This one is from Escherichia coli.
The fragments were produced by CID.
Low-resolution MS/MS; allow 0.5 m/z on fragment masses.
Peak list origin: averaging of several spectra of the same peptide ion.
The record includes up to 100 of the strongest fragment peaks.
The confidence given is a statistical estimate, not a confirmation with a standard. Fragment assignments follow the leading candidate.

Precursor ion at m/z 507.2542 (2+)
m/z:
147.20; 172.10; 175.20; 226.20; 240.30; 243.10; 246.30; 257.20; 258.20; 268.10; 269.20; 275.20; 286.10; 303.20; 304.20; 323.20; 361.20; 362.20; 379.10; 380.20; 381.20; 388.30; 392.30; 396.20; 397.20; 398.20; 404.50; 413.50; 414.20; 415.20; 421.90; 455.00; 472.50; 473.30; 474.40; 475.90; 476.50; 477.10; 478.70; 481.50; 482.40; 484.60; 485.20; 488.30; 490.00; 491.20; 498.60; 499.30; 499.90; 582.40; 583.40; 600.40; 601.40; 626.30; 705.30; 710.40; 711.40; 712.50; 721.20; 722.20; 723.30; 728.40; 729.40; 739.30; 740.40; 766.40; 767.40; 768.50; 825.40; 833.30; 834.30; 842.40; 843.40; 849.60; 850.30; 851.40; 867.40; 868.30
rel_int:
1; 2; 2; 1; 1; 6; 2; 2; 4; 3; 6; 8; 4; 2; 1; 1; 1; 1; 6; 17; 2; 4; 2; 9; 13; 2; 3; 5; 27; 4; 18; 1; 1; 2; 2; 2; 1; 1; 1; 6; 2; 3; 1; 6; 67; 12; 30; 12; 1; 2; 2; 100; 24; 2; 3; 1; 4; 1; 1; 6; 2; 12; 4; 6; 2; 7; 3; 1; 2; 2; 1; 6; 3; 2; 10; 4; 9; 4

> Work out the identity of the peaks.
172.10 is b2 | 257.20 is y2-H2O | 268.10 is b3-H2O | 269.20 is b3-NH3 | 275.20 is y2 | 286.10 is b3 | 388.30 is y3 | 396.20 is b4-H2O | 397.20 is b4-NH3 | 398.20 is b4-NH3 isotope | 414.20 is b4 | 415.20 is b4 isotope | 421.90 is y7²⁺ | 498.60 is p-H2O²⁺ | 582.40 is y5-H2O | 600.40 is y5 | 601.40 is y5 isotope | 626.30 is b6 | 728.40 is y6 | 729.40 is y6 isotope | 739.30 is b7 | 740.40 is b7 isotope | 842.40 is y7 | 843.40 is y7 isotope | 850.30 is b8-NH3 | 851.40 is b8-NH3 isotope | 867.40 is b8 | 868.30 is b8 isotope

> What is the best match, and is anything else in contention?
GNNQPDIQK, almost certain, 99%